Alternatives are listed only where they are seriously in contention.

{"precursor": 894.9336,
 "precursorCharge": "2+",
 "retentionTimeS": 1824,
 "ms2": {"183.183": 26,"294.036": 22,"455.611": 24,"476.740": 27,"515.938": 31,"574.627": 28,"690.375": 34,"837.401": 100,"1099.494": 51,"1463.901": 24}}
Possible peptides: {"[TMTpro]-AQADFDSC[Carbamidomethyl]ISSQR": "about even, 60%"}
Precursor neutral mass: 1787.853 Da
Annotation: {"690.38": "b4", "837.40": "y7", "1099.49": "y9"}

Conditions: The sample was prepared from Mus musculus. Conditions of this sample: material: medial prefrontal cortex. Peptides were generated by digestion with trypsin. Source instrument: Orbitrap Fusion Lumos.